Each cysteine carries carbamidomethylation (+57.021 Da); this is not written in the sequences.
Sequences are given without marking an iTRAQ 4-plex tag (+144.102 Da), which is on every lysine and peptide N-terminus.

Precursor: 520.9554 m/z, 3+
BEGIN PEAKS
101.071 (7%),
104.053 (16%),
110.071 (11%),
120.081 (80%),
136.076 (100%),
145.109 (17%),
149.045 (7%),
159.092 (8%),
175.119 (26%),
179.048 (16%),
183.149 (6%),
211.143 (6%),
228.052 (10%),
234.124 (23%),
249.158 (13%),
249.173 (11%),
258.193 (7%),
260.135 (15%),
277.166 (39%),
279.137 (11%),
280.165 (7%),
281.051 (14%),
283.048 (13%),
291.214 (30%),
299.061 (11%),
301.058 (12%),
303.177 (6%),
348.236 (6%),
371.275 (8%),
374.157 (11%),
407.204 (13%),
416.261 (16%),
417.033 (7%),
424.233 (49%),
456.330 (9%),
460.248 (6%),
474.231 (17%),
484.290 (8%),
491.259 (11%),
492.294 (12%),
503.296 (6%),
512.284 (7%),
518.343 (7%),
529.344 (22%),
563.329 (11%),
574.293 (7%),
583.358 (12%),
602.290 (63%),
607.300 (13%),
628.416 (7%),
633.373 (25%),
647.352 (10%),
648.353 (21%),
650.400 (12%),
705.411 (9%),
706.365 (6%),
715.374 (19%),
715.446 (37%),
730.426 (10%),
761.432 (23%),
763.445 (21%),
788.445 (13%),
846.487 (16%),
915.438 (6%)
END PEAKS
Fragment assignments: 101.071 is immonium Q, 104.053 is immonium M, 145.109 is cleaved tag, 175.119 is y1, 303.177 is y2, 416.261 is y3, 474.231 is b3, 529.344 is y4, 574.293 is a4, 602.290 is b4, 628.416 is y5, 715.374 is b5, 715.446 is y6, 846.487 is y7, 915.438 is b7-H2O
Sequence: AEEQIMSVILQR
How sure: 99%
Alternatives: none
Mods: only the fixed ones
Error: -1.2 ppm
Matched intensity: 26%
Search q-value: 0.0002
Observed mass: 1559.844 Da
Residues the ladder does not order: A1-E3

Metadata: Organism(s): Mus musculus. Recorded for this sample: material: sperm; itraq mix: Cmtm4 knockout and wild type. The proteins were cleaved with trypsin. Spectrometer: Q Exactive.